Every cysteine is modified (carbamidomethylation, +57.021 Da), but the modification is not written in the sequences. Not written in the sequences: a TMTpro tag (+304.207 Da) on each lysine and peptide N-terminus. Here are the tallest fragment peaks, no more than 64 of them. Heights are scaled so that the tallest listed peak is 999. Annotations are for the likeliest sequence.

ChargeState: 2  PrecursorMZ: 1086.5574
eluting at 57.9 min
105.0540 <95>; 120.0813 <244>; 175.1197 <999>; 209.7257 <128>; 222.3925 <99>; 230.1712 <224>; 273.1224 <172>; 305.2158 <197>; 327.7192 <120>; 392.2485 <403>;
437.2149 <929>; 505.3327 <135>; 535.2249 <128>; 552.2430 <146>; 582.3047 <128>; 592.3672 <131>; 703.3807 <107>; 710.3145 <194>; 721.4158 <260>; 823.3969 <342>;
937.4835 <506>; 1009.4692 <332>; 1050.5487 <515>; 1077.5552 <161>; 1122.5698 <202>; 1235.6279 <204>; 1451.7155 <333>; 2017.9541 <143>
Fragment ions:
* 175.1197 = y1
* 437.2149 = y3
* 552.2430 = y4
* 710.3145 = y6
* 823.3969 = y7
* 1009.4692 = y9
* 1235.6279 = y11
* 1451.7155 = y13
* 392.2485 = b1
* 505.3327 = b2
* 592.3672 = b3
* 721.4158 = b4
* 937.4835 = b6
* 273.1224 = y2-NH3
* 535.2249 = y4-NH3
* 1077.5552 = prec-H2O^2+
* 120.0813 = F immonium
* 305.2158 = cleaved tag
Interpretation: SLSESELIGELSADFDR
Match confidence: 99%
Theoretical neutral mass: 2171.0918 Da | Mass error: +3.9 ppm | Share of listed intensity explained: 77% | Bonds covered: 11 of 16 | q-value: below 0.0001 | Taxon: Mus musculus | Precursor neutral mass: 2171.100 Da | Order taken from the database: S5-E6, G9-E10, S12-A13, F15-D16

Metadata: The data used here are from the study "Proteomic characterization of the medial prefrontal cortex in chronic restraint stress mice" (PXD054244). Sample species: Mus musculus. Sample conditions: material: medial prefrontal cortex. Cleaved with trypsin. Tandem mass spectra were obtained on Orbitrap Fusion Lumos.